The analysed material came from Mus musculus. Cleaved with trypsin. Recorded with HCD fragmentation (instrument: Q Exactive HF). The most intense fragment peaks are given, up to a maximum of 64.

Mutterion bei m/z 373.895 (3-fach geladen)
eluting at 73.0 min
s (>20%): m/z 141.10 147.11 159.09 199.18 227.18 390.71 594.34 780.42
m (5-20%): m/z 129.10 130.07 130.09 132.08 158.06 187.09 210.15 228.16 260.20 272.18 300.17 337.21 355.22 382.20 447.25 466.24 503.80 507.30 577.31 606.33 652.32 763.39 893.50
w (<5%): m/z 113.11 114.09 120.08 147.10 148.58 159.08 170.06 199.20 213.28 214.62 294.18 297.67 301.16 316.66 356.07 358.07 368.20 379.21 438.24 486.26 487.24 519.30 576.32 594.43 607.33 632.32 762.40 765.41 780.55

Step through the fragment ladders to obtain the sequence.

The precursor ion (m/z 373.895, charge 3+) has a neutral mass of 1118.663 Da.

y ladder (C-terminus first), start = water + proton (19.018):
y1 147.11: +128.09 = K
y2 294.18: +147.07 = F
y4 507.30: +213.12 = possibly G + R, or N + V
y5 594.34: +87.04 = S
y6 780.42: +186.08 = W
y7 893.50: +113.08 = L/I
From: last y ion; to: whole peptide (MH+); difference: 226.17 = possibly L/I + L/I

Result: [gap 226.17]LWS[gap 213.12]FK, incomplete where a mass is shown. L = Leu or Ile.

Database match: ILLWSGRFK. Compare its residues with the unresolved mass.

The gap of 226.17 is IL, calculated 226.168.
The gap of 213.12 is GR, calculated 213.123.
Total: 1118.660 Da calculated, 1118.663 Da from the precursor.

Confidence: 0.99
Matched peaks: 120.08 [F immonium], 129.10 [y1-18], 130.09 [y1-17], 147.11 [y1], 159.09 [W immonium], 199.18 [a2], 227.18 [b2], 272.18 [internal-LW-28], 294.18 [y2], 297.67 [y5^2], 300.17 [internal-LW], 301.16 [internal-SGR], 382.20 [y6-17^2], 390.71 [y6^2], 438.24 [y7-18^2], 447.25 [y7^2], 487.24 [internal-WSGR], 503.80 [y8^2], 507.30 [y4], 576.32 [y5-18], 577.31 [y5-17], 594.34 [y5], 762.40 [y6-18], 763.39 [y6-17], 780.42 [y6], 893.50 [y7]